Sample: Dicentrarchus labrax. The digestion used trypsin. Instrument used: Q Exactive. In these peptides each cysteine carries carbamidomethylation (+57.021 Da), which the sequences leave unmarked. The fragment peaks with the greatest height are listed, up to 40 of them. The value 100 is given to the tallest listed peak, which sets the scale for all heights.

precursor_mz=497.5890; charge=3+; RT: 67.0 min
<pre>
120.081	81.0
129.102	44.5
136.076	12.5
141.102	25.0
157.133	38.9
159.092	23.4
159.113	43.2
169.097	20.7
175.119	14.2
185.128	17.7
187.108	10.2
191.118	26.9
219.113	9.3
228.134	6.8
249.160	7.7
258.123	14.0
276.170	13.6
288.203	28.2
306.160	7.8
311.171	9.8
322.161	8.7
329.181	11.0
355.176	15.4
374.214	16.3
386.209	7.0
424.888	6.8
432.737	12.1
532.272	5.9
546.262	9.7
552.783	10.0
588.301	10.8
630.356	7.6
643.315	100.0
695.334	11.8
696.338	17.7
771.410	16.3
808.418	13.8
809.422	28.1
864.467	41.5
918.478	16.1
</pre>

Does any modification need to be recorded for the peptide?
Negative.

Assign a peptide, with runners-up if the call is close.
FAPAWFKPGDAQR [0.99]

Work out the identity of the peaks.
y_1 +R at 175.119, y_3 +AQ at 374.214, y_5 +GD at 546.262, y_6 +P at 643.315, y_6^2+ at 322.161, y_7 +K at 771.410, y_7^2+ at 386.209, y_8 +F at 918.478, y_9^2+ +W at 552.783, y_10^2+ +A at 588.301, y_11^3+ +P at 424.888, b_2 +FA at 219.113, a_2 at 191.118, internal AP-28 at 141.102, internal AP at 169.097, internal AW at 258.123, internal FK at 276.170, internal PAW at 355.176, imm F at 120.081, imm W at 159.092